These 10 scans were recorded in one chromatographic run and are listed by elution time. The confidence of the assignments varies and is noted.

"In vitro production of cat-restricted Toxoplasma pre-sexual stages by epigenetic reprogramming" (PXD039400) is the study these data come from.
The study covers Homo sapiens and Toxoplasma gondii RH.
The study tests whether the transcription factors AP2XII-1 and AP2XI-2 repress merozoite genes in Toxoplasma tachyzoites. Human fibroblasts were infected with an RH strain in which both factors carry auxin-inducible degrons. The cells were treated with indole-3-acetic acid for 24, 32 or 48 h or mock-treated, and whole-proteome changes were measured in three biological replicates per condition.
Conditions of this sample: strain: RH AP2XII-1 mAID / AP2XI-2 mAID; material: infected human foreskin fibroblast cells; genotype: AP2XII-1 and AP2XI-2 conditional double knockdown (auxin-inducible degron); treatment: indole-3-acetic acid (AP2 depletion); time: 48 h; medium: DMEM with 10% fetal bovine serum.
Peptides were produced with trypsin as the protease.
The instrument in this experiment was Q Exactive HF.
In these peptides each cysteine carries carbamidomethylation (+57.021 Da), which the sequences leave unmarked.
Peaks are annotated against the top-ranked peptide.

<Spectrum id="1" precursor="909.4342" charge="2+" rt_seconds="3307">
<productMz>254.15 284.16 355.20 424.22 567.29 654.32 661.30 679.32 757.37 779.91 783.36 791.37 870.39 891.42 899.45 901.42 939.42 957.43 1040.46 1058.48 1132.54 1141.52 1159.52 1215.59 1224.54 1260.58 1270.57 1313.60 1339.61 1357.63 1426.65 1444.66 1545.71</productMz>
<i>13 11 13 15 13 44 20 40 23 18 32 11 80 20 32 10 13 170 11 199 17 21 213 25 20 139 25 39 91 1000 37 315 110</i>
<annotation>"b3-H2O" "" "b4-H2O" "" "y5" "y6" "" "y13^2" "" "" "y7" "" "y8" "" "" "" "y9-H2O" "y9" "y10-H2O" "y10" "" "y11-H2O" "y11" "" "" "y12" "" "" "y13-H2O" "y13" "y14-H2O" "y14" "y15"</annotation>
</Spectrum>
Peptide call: ASLTSPTTTSSESGTSFR isolated at M+1 (very strong)
Formula: C74H121N21O32

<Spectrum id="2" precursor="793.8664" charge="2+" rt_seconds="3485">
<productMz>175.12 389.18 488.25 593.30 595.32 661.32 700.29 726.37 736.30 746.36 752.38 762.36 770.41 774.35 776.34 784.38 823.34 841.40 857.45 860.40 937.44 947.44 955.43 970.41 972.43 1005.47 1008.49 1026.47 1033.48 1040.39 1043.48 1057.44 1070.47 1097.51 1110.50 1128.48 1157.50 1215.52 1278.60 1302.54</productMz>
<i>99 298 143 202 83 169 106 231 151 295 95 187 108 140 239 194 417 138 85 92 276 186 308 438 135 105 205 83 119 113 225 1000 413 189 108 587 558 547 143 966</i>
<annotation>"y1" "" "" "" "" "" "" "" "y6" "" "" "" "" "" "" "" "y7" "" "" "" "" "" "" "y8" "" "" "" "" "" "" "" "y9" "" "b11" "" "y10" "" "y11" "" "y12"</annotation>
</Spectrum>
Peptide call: LAVSSASFSSCGQER isolated at M+1 (very strong)
Formula: C64H104N20O25S

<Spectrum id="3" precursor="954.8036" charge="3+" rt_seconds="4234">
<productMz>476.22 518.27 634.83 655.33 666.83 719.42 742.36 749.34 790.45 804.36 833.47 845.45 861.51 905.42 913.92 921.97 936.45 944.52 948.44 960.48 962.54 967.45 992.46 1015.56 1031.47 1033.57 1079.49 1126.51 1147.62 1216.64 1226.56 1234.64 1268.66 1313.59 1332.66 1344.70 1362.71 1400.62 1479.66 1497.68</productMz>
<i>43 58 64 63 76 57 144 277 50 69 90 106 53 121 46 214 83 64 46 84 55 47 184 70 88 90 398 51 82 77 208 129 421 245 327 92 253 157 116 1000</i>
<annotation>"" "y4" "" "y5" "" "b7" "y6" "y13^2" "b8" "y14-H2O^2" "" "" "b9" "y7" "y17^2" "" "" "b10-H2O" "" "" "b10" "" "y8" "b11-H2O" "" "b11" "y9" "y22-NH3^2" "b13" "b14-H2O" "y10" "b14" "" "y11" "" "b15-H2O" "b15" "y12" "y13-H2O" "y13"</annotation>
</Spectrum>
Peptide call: LLGLGHQAATAGGSQPSSFSSYSHSQQR isolated at M+3 (very strong)
Formula: C121H187N39O42

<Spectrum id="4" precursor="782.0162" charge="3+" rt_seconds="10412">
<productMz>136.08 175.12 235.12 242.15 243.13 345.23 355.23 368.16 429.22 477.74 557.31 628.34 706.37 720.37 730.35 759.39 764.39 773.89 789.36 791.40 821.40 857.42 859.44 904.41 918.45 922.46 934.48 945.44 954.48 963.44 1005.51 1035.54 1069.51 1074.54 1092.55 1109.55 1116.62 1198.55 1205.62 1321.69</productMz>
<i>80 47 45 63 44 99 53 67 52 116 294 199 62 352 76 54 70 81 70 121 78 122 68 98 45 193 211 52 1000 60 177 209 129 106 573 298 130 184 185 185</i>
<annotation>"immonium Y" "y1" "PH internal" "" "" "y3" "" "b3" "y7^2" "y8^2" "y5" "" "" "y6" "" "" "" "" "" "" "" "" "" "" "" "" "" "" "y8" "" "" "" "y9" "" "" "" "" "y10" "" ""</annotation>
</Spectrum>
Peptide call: FGYM(ox)FGYYVEDPHYPDGIR isolated at M+2 (very strong)
Formula: C111H144N24O31S

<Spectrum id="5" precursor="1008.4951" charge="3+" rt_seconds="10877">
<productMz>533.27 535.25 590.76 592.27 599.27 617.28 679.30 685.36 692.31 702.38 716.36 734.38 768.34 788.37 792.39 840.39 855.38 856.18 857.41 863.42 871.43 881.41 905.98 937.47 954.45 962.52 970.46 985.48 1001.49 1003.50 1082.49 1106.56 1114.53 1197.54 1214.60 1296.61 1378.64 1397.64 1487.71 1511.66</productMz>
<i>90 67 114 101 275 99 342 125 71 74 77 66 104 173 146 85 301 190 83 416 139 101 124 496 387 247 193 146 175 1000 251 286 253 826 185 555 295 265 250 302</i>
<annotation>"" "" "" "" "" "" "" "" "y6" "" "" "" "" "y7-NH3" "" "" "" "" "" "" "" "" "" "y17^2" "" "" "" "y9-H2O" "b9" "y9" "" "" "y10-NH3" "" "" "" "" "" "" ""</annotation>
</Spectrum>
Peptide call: YPVATPEGWFPGDKVM(ox)VQPTLTDEEAK isolated at M+2 (weak); else YPVATPEGWFP(ox)GDKVMVQPTLTDEEAK isolated at M+2 (very weak)
The fragments leave the site open.

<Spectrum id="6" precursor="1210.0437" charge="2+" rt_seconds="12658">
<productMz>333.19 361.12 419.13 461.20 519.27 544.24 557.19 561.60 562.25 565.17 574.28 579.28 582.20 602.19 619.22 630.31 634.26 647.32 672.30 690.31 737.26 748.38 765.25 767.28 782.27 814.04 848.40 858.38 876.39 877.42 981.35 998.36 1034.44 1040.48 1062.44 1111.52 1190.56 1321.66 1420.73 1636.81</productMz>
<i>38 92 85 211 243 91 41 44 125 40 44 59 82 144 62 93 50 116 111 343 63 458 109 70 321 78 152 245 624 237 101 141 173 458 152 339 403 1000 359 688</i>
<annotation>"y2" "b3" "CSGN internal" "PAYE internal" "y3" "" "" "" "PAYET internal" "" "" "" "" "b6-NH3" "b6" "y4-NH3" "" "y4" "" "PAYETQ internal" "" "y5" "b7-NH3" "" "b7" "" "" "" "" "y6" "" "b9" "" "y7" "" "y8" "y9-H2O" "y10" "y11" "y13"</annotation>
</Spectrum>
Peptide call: AECSGNYTDVIPAYETQWWK isolated at M+1 (strong)
Formula: C109H152N26O35S

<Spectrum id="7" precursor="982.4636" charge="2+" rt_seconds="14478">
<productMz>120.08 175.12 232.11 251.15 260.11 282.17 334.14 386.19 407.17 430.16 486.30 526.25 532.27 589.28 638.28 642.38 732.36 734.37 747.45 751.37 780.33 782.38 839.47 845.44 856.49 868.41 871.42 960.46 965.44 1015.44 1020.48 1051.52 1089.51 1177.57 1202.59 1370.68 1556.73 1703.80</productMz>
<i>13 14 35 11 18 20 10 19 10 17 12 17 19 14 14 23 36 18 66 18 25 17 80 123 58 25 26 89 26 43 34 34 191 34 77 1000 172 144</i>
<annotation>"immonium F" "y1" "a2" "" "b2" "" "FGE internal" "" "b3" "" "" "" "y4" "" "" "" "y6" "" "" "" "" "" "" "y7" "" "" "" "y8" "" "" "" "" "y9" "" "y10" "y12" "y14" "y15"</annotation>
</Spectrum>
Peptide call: CVFGEPAIEDLAELEDR isolated at M+1 (very strong)
Formula: C84H131N21O31S

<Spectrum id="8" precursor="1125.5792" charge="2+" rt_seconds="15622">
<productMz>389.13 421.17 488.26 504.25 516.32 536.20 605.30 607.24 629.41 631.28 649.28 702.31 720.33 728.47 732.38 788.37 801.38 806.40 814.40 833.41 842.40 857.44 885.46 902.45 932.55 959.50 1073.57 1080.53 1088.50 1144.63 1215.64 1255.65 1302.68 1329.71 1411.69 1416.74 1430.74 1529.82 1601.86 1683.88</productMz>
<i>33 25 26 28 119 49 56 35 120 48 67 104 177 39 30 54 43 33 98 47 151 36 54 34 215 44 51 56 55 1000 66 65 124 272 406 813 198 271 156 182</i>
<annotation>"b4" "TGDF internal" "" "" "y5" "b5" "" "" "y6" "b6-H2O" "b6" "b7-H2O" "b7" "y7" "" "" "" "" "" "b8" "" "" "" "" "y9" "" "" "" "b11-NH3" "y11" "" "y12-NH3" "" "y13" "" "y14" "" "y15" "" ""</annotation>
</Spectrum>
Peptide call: DTGDFLAISGQPDGFVLGQALK isolated at M+1 (very strong)
Formula: C101H157N25O33

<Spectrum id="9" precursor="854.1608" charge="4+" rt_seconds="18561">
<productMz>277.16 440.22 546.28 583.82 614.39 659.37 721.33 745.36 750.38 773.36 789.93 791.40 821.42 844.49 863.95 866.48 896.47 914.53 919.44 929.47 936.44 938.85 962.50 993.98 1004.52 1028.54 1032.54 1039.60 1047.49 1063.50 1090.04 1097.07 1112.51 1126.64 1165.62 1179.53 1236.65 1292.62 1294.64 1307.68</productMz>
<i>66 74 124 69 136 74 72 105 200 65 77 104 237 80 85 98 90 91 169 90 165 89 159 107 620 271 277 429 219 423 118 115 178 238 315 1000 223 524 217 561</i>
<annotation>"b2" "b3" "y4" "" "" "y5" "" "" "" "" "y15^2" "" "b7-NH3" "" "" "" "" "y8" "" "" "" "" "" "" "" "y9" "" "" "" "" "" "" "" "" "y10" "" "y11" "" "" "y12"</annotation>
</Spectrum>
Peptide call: LYYLN(deam)GIECAASAM(ox)EMSAIAAHNAALLAYHR isolated at M+1 (strong)
Formula: C149H230N40O46S3

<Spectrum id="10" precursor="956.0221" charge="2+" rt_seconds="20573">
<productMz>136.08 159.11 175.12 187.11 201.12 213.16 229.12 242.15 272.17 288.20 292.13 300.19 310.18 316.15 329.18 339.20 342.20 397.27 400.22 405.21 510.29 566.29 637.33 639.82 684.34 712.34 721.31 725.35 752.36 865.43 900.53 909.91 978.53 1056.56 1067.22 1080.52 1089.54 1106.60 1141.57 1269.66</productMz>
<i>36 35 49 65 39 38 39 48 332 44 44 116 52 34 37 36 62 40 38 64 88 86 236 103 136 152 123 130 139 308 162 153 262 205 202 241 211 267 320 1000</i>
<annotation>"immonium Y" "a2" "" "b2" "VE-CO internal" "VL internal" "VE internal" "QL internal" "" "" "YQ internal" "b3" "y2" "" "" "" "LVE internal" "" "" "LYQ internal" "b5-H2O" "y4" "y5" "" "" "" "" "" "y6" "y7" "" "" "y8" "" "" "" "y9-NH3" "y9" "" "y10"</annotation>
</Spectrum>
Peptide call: SVLVELYQLLDAQQYK isolated at M+1 (very strong)
Formula: C88H140N20O27